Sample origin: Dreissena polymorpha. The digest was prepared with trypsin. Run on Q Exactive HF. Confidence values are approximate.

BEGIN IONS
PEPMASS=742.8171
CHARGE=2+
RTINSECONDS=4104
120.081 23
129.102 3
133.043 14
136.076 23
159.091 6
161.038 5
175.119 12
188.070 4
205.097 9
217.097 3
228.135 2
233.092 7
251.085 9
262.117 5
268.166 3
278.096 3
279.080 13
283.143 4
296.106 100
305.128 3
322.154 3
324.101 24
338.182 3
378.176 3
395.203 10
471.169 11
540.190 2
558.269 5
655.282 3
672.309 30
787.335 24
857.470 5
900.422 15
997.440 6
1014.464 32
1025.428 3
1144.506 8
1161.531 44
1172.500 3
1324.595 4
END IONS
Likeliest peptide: C(+57.02)YFNLDNYGYR
Reliability: 99%
Mass error: +0.4 ppm
Explained intensity: 82%
Backbone bonds with an ion: 10 of 10
Source protein: Maltase (DPMN_083432, A0A9D3Y8W0)
Protein positions: 1055-1065
Neutral mass: 1483.620 Da
What each peak is: 120.081 immonium F, 133.043 a1, 136.076 immonium Y, 175.119 y1, 228.135 int. NL, 262.117 int. FN, 296.106 a2, 324.101 b2, 338.182 y2, 378.176 y3-NH3, 395.203 y3, 471.169 b3, 558.269 y4, 655.282 y5-NH3, 672.309 y5, 787.335 y6, 900.422 y7, 997.440 y8-NH3, 1014.464 y8, 1144.506 y9-NH3, 1161.531 y9, 1324.595 y10